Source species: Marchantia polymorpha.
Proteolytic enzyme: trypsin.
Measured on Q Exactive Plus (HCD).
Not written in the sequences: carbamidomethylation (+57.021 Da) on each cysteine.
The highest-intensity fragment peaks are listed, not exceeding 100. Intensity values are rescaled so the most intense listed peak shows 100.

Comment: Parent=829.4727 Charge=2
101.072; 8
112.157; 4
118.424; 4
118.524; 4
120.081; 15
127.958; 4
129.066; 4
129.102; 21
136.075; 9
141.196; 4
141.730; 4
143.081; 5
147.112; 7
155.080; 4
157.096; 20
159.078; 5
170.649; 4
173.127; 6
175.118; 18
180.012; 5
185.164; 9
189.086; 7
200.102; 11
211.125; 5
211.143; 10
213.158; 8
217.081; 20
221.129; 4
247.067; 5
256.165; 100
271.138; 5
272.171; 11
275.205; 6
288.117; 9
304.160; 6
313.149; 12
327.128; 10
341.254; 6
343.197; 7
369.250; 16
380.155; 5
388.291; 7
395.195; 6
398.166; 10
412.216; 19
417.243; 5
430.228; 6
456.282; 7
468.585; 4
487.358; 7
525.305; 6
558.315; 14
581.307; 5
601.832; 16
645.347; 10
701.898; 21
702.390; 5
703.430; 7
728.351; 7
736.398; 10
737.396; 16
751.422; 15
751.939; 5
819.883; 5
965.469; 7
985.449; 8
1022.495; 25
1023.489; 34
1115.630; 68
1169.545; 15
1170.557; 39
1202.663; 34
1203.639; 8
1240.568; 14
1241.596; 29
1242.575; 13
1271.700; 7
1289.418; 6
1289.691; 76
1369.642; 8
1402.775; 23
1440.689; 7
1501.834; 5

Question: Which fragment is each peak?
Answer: 129.102 (a2), 147.112 (y1), 157.096 (b2), 185.164 (VI-CO internal), 189.086 (SE-CO internal), 213.158 (VI internal), 217.081 (SE internal), 256.165 (b3), 275.205 (y2), 341.254 (a4), 369.250 (b4), 388.291 (y3), 456.282 (b5), 487.358 (y4), 525.305 (b6-H2O), 558.315 (y10^2), 601.832 (y11^2), 645.347 (y12^2), 701.898 (y13^2), 703.430 (y6), 751.422 (y14^2), 1115.630 (y10), 1202.663 (y11), 1271.700 (y12-H2O), 1289.691 (y12), 1402.775 (y13), 1501.834 (y14)

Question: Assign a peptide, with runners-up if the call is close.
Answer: GVVISSPSEVSEVIKK
Confidence: 0.99
Lower-ranked matches: none close

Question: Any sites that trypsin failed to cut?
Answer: 1, after K15.

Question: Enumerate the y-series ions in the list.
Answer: y1, y2, y3, y4, y6, y10, y11, y12, y13 and y14.

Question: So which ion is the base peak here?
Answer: The ion b3 gives the peak at m/z 256.165; it corresponds to the first 3 residues (GVV), charge 1+.